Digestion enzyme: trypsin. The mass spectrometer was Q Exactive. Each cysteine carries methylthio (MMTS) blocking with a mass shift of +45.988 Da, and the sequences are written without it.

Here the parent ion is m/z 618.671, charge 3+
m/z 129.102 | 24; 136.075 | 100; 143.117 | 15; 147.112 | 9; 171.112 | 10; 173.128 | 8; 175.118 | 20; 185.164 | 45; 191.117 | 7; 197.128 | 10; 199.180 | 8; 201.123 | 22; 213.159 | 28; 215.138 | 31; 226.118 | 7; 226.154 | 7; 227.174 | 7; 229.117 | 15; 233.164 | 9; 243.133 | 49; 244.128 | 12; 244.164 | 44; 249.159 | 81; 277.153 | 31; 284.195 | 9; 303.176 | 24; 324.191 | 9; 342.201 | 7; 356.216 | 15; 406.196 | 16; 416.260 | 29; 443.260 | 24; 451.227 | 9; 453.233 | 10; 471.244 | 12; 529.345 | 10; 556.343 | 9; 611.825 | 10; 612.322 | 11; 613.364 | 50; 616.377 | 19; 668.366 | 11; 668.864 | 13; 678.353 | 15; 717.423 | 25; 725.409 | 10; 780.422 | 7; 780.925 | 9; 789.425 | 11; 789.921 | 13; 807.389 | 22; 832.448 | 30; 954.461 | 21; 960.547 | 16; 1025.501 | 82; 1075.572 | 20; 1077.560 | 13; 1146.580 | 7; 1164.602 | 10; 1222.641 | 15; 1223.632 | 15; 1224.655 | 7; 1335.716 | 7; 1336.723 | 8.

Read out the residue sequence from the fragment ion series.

Neutral precursor mass: 1852.991 Da, from m/z 618.671 at charge 3+.

y series from the C-terminal end, starting value H2O + H+ (19.018):
y1 175.118: +156.100 = R
y ion 303.176: +128.058 = a gap (could be Q, or A + G, in either order)
y ion 416.260: +113.084 = L/I
y ion 529.345: +113.085 = L/I
y ion 616.377: +87.032 = S
y ion 717.423: +101.046 = T
y ion 832.448: +115.025 = D
y ion 960.547: +128.099 = K
y ion 1075.572: +115.025 = D
y ion 1222.641: +147.069 = F
y ion 1335.716: +113.075 = L/I
Beyond the last y ion, up to the whole peptide (MH+): 518.28 = a gap, not read here

Here is the b series, read from the N-terminus and starting from a proton (1.007):
b2 277.153: +276.146 = a gap (could be L/I + Y, in either order)
b3 406.196: +129.043 = E

b 406.196 plus y 1335.716 differs from the neutral mass plus two protons by 113.09 = L/I

Sequence with mass gaps: [276.146 Da]ELLFDKDTSLL[128.058 Da]R. Leu and Ile weigh the same, so both are written L.

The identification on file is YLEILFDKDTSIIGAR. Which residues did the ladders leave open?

Gap 276.146 -> YL (276.147)
Gap 128.058 -> GA (128.059)
Whole peptide: calculated 1852.993 Da, measured 1852.991.

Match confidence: secure, 99%
Ion assignments: 136.075 = Imm-Y | 175.118 = y1+ | 249.159 = a2+ | 277.153 = b2+ | 284.195 = IIG internal | 303.176 = y3+ | 356.216 = LEI internal | 406.196 = b3+ | 416.260 = y4+ | 529.345 = y5+ | 611.825 = y11++ | 612.322 = y11++ M+1 | 616.377 = y6+ | 668.366 = y12++ | 668.864 = y12++ M+1 | 717.423 = y7+ | 780.422 = y14-H2O++ | 780.925 = y14-H2O++ M+1 | 789.425 = y14++ | 789.921 = y14++ M+1 | 832.448 = y8+ | 960.547 = y9+ | 1075.572 = y10+ | 1222.641 = y11+ | 1335.716 = y12+ | 1336.723 = y12+ M+1